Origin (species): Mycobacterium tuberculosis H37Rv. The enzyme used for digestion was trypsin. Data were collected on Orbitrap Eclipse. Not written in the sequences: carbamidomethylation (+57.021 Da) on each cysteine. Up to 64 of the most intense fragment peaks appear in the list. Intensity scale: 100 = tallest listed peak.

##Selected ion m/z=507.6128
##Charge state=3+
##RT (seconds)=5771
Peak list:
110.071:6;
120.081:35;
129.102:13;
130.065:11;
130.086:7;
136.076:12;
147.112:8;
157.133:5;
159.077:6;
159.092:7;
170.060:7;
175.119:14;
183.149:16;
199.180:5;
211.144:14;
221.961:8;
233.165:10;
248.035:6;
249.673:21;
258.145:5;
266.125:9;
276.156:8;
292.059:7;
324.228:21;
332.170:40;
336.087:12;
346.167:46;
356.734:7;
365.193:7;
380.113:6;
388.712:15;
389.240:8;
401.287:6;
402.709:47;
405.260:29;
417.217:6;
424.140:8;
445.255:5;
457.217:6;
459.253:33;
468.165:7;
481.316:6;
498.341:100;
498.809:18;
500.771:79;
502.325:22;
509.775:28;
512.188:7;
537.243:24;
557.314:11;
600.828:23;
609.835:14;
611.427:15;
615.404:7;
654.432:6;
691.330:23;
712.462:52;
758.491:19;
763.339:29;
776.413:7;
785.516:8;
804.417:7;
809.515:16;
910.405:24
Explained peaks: 498.341 y4, 120.081 imm(F), 763.339 b8, 537.243 b6, 910.405 b9, 249.673 y4 2+, 324.228 internal-LPL, 758.491 y6, 611.427 y5, 175.119 y1, 266.125 b3, 365.193 b4, 401.287 y3, 110.071 imm(H), 481.316 y4-NH3
Proposed sequence: AGHVGDPEFLPLLR [99%]
Molecular formula: C70H109N19O19 | Theoretical neutral mass: 1519.8147 Da | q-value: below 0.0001 | Neutral mass: 1519.817 Da
Probable second peptide in the scan: GRENPHILTLSPPILLEK (4+, m/z 507.55): 147.112 y1, 276.156 y2, 389.240 y3, 457.217 b4, 502.325 y4, 615.404 y5, 691.330 b6, 712.462 y6, 809.515 y7